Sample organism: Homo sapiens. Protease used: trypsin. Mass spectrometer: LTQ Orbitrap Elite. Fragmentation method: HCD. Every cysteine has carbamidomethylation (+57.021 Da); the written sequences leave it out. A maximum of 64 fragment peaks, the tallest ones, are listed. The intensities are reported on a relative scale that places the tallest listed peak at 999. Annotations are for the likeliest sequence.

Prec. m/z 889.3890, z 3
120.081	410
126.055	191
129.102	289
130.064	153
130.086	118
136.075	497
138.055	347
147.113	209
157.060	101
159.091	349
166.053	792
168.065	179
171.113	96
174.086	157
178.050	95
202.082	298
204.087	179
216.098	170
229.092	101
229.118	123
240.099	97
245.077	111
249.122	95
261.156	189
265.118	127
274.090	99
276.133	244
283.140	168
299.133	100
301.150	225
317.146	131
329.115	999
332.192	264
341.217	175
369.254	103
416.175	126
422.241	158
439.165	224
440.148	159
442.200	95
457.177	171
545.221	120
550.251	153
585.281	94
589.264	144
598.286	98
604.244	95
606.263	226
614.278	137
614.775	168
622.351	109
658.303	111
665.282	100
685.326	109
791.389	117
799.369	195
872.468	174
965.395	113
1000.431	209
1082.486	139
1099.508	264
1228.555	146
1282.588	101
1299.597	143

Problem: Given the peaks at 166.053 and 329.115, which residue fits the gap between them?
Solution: The spacing comes out at 163.062. That corresponds to tyrosine (Y), residue mass 163.063.

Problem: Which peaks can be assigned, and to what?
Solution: 120.081 is imm(F), 136.075 is imm(Y), 166.053 is y1, 171.113 is AV internal, 174.086 is a2, 202.082 is b2, 216.098 is SQ internal, 229.092 is NN internal, 229.118 is VE internal, 245.077 is DE internal, 265.118 is y2-CH4SO, 276.133 is FQ internal, 283.140 is b3-H2O, 299.133 is SQT-H2O internal, 301.150 is b3, 317.146 is SQT internal, 329.115 is y2, 416.175 is b4, 439.165 is y3-H2O, 440.148 is y3-NH3, 457.177 is y3, 545.221 is b5, 604.244 is y4, 658.303 is b6, 1000.431 is b9, 1082.486 is b10-NH3, 1099.508 is b10, 1228.555 is b11, 1299.597 is b12

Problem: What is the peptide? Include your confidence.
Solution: NSVDELNNNVEAVSQTSSSSFQYM[+15.9949] (almost certain, 99%)

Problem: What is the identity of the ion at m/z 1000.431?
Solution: Peak m/z 1000.431 -> b9: the first 9 residues (NSVDELNNN), charge 1+.